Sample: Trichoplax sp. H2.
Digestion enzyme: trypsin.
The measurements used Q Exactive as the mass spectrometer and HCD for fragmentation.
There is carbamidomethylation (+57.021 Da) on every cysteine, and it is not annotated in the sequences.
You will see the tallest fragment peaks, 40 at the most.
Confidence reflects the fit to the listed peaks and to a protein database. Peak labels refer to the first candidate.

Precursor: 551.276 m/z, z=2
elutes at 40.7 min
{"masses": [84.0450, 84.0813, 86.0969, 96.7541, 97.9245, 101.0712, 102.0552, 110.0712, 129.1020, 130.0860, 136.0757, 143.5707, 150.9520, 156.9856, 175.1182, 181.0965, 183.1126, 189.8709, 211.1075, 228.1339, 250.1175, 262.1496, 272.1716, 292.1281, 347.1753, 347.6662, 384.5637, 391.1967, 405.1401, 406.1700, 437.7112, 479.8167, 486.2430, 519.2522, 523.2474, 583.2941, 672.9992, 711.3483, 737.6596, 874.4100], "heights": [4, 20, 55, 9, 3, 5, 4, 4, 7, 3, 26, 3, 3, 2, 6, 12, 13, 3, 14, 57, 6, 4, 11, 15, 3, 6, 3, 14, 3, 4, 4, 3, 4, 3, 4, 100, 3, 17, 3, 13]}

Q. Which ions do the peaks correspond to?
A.
  175.1182 y1
  262.1496 y2
  486.2430 y4
  583.2941 y5
  711.3483 y6
  874.4100 y7
  437.7112 y7^2
  228.1339 b2
  391.1967 b3
  519.2522 b4
  347.1753 y6-H2O^2
  347.6662 y6-NH3^2
  211.1075 b2-NH3
  292.1281 int. YQ
  406.1700 int. NYQ
  84.0450 Q-NH3 immonium
  86.0969 L/I immonium
  101.0712 Q immonium
  110.0712 H immonium
  136.0757 Y immonium

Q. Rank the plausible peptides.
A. LNYQPSHSR, probability 99%

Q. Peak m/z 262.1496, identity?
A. At m/z 262.1496 the ion is y2, which denotes the last 2 residues (SR), charge 1+.